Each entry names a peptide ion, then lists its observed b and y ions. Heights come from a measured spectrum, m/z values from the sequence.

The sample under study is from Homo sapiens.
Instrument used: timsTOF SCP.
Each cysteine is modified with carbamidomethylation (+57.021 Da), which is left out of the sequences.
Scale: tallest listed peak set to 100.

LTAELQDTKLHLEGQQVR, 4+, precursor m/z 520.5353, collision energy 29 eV
* 215.139,61 (b2)
* 286.176,72 (b3)
* 402.246,57 (y3)
* 483.759,89 (y8^2+)
* 500.769,93 (b9^2+)
* 530.305,72 (y4)
* 587.326,100 (y5)
* 654.873,62 (y11^2+)
* 712.386,68 (y12^2+)
* 716.369,27 (y6)
* 776.416,58 (y13^2+)
* 829.453,84 (y7)
* 832.958,91 (y14^2+)
* 897.479,82 (y15^2+)
* 966.512,34 (y8)
* 1079.596,46 (y9)

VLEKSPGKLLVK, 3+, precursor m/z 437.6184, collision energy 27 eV
* 213.160,100 (b2)
* 246.181,75 (y2)
* 359.265,57 (y3)
* 420.253,57 (b8^2+)
* 421.279,73 (y8^2+)
* 470.297,42 (b4)
* 472.349,17 (y4)
* 485.326,38 (y9^2+)
* 549.848,38 (y10^2+)
* 557.329,88 (b5)
* 600.444,8 (y5)
* 606.390,49 (y11^2+)
* 654.382,69 (b6)
* 657.466,35 (y6)
* 754.519,72 (y7)
* 839.499,29 (b8)
* 841.551,37 (y8)
* 952.583,19 (b9)
* 1098.688,19 (y10)

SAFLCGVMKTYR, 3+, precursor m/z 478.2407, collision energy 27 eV
* 306.145,43 (b3)
* 349.686,61 (y5^2+)
* 399.221,55 (y6^2+)
* 427.731,45 (y7^2+)
* 439.230,37 (y3)
* 507.747,100 (y8^2+)
* 564.289,91 (y9^2+)
* 567.325,65 (y4)
* 637.823,40 (y10^2+)
* 673.341,43 (y11^2+)
* 698.365,69 (y5)
* 797.434,13 (y6)
* 854.455,47 (y7)
* 1014.486,16 (y8)

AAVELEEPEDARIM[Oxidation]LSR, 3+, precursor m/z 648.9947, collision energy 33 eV
* 242.150,38 (b3)
* 371.193,52 (b4)
* 375.235,6 (y3)
* 431.750,61 (y7^2+)
* 484.277,45 (b5)
* 489.263,77 (y8^2+)
* 522.270,41 (y4)
* 602.311,43 (y10^2+)
* 613.319,19 (b6)
* 666.832,87 (y11^2+)
* 731.354,85 (y12^2+)
* 742.362,6 (b7)
* 787.896,75 (y13^2+)
* 852.417,100 (y14^2+)
* 901.951,41 (y15^2+)
* 937.470,31 (y16^2+)
* 968.457,25 (b9)

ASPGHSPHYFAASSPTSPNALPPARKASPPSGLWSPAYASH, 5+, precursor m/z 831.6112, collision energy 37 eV
* 243.109,33 (y2)
* 313.151,54 (b4)
* 314.146,52 (y3)
* 323.153,42 (y6^2+)
* 386.180,56 (b8^2+)
* 459.709,61 (y8^2+)
* 467.712,100 (b9^2+)
* 477.209,32 (y4)
* 537.242,68 (b6)
* 541.246,54 (b10^2+)
* 548.246,41 (y5)
* 576.765,33 (b11^2+)
* 612.283,88 (b12^2+)
* 645.299,36 (y6)
* 655.799,55 (b13^2+)
* 685.330,62 (y13^2+)
* 699.315,18 (b14^2+)
* 732.331,26 (y7)
* 771.353,48 (b8)
* 798.365,52 (b16^2+)
* 841.882,37 (b17^2+)
* 890.408,96 (b18^2+)
* 918.410,40 (y8)
* 947.429,61 (b19^2+)
* 982.948,55 (b20^2+)
* 1039.034,27 (y20^2+)
* 1081.485,30 (b10)
* 1152.522,43 (b11)

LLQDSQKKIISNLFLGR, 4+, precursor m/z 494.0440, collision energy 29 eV
* 345.224,44 (y3)
* 355.234,45 (b3)
* 471.274,32 (b8^2+)
* 492.293,100 (y4)
* 527.816,18 (b9^2+)
* 557.293,23 (b5)
* 584.358,23 (b10^2+)
* 605.377,33 (y5)
* 719.420,18 (y6)
* 741.438,21 (b13^2+)
* 806.452,25 (y7)
* 809.967,21 (y14^2+)
* 813.446,44 (b7)
* 919.536,14 (y8)
* 941.541,12 (b8)

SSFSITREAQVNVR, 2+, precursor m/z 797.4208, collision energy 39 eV
* 322.140,77 (b3)
* 388.230,21 (y3)
* 409.172,61 (b4)
* 487.299,42 (y4)
* 522.256,59 (b5)
* 686.394,100 (y6)
* 815.437,35 (y7)

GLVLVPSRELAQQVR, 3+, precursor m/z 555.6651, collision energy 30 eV
* 383.265,19 (b4)
* 476.285,66 (b9^2+)
* 482.334,32 (b5)
* 592.331,66 (y10^2+)
* 601.342,44 (y5)
* 641.865,100 (y11^2+)
* 698.407,71 (y12^2+)
* 714.426,52 (y6)
* 747.941,79 (y13^2+)
* 843.468,77 (y7)

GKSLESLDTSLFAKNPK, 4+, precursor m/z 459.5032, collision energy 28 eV
* 244.166,72 (y2)
* 273.156,100 (b3)
* 358.208,49 (y3)
* 386.240,59 (b4)
* 409.250,93 (y7^2+)
* 452.766,97 (y8^2+)
* 466.240,83 (b9^2+)
* 486.303,23 (y4)
* 515.282,52 (b5)
* 557.341,14 (y5)
* 560.803,63 (y10^2+)
* 566.298,11 (b11^2+)
* 602.314,42 (b6)
* 704.409,31 (y6)
* 817.493,76 (y7)
* 1005.573,10 (y9)

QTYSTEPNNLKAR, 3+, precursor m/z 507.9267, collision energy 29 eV
* 246.156,66 (y2)
* 301.193,41 (y5^2+)
* 358.214,54 (y6^2+)
* 374.251,29 (y3)
* 406.741,100 (y7^2+)
* 471.262,55 (y8^2+)
* 480.209,17 (b4)
* 487.335,7 (y4)
* 521.786,53 (y9^2+)
* 565.302,71 (y10^2+)
* 601.378,37 (y5)
* 646.833,43 (y11^2+)
* 674.331,29 (b12^2+)
* 697.357,37 (y12^2+)
* 710.299,43 (b6)
* 715.421,29 (y6)
* 807.352,35 (b7)
* 812.474,41 (y7)
* 1042.564,32 (y9)

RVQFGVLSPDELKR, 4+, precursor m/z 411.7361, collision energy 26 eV
* 256.177,52 (b2)
* 266.156,59 (b4^2+)
* 303.214,100 (y2)
* 379.214,63 (y6^2+)
* 384.235,61 (b3)
* 416.298,54 (y3)
* 422.730,56 (y7^2+)
* 479.272,67 (y8^2+)
* 545.341,45 (y4)
* 557.317,8 (y10^2+)
* 588.325,92 (b5)
* 660.367,23 (y5)
* 671.362,9 (b12^2+)
* 687.394,33 (b6)
* 757.420,46 (y6)
* 844.452,33 (y7)